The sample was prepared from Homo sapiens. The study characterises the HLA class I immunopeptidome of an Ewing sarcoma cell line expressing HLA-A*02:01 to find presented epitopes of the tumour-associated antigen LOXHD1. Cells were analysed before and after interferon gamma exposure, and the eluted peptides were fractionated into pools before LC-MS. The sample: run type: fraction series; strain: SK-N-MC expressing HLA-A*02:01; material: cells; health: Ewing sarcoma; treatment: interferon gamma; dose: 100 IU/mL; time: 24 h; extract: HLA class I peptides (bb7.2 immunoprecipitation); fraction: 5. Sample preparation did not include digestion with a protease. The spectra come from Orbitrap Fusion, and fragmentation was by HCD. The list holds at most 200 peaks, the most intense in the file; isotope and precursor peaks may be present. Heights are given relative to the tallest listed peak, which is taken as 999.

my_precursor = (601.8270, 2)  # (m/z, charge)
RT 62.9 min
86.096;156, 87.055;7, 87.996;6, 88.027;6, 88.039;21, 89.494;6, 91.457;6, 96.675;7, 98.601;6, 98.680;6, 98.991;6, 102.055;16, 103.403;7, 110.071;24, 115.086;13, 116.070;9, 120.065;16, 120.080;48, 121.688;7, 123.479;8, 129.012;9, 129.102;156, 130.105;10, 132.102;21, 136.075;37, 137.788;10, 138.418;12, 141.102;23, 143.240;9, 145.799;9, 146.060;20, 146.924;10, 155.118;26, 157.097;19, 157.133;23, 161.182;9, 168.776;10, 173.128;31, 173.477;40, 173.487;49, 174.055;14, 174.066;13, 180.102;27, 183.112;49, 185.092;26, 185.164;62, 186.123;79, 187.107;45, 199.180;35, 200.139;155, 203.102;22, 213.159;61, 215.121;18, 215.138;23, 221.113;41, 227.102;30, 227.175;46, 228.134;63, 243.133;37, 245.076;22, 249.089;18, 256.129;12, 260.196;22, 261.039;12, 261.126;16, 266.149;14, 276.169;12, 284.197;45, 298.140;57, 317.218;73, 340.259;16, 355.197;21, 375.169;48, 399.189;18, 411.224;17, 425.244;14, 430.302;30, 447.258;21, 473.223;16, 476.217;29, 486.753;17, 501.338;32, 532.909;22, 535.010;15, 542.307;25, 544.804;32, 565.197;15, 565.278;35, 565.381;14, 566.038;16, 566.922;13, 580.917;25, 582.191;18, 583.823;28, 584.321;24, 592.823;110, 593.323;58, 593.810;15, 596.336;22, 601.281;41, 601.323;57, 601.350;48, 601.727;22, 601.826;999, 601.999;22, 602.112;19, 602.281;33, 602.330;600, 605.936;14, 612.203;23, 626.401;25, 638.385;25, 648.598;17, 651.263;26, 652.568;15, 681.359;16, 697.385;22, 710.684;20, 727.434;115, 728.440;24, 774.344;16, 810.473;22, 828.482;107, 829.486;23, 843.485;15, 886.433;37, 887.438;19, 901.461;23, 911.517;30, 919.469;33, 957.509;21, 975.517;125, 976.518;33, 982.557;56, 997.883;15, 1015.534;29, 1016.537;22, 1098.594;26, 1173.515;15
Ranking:
1. NLM(ox)TPEALGKL 99%
Theoretical neutral mass: 1201.6377 Da | Error: +1.5 ppm | Matched intensity: 44% | Backbone bonds with an ion: 9 of 10 | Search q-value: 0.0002 | Protein's organism: Homo sapiens | Neutral mass: 1201.639 Da
Fragment ions:
m/z 86.096: imm L/I
m/z 87.055: a(1)
m/z 102.055: imm E
m/z 132.102: y(1)
m/z 200.139: a(2)
m/z 228.134: b(2)
m/z 260.196: y(2)
m/z 298.140: internal PEA
m/z 317.218: y(3)
m/z 375.169: b(3)
m/z 399.189: internal TPEA
m/z 411.224: internal PEAL
m/z 430.302: y(4)
m/z 476.217: b(4)
m/z 501.338: y(5)
m/z 544.804: y(10)^2
m/z 592.823: precursor-18^2
m/z 593.323: precursor-18^2 iso1
m/z 596.336: internal PEALGK
m/z 601.826: precursor^2
m/z 727.434: y(7)
m/z 728.440: y(7) iso1
m/z 810.473: y(8)-18
m/z 828.482: y(8)
m/z 829.486: y(8) iso1
m/z 886.433: b(8)
m/z 887.438: b(8) iso1
m/z 911.517: y(9)-64
m/z 957.509: y(9)-18
m/z 975.517: y(9)
m/z 976.518: y(9) iso1